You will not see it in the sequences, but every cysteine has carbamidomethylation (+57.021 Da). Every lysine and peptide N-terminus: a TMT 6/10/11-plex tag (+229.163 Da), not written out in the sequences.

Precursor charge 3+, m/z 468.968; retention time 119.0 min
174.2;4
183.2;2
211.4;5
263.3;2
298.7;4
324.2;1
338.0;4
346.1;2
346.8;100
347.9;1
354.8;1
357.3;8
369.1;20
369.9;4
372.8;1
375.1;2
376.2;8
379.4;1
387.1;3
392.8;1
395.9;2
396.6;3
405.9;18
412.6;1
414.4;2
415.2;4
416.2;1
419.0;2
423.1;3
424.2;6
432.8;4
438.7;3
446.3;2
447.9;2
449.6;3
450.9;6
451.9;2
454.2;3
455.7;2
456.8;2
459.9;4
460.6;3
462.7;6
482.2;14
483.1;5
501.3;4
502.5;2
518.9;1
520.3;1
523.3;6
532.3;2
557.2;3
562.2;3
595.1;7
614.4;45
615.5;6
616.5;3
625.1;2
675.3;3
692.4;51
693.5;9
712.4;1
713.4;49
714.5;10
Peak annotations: {"y3 +GHR": 369.1, "y4 +L": 482.2, "y6 +PL": 692.4, "y6 2+": 346.8, "b3 +LAS": 501.3, "b4 +L": 614.4, "b5 +V": 713.4, "b5 2+": 357.3, "b6 2+ +P": 405.9, "y4 isotope": 483.1, "b4 isotope": 615.5, "y6 isotope": 693.5, "b5 isotope": 714.5}
Sequence: LASLVPLLGHR
How sure: high
Other candidates: none
Modified residues: only the fixed ones
Calculated monoisotopic mass: 1403.8816 Da
Intensity explained: 70%
Protein: Telomere length regulation protein conserved domain-containing protein (PAPYR_6930, A0ABQ8UE57)
Protein positions: 1223-1233
Species: Paratrimastix pyriformis
Residues whose order the peaks leave open: L1-S3, G9-R11

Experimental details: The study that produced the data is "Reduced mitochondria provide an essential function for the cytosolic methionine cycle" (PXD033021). The sample originates from Paratrimastix pyriformis. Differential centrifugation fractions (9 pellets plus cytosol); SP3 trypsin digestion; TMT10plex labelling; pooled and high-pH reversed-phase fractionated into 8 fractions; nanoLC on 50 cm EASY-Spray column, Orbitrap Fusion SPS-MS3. Proteins were proteolysed with trypsin. Setup: Orbitrap Fusion, CID. Fragment tolerance: 0.5 m/z.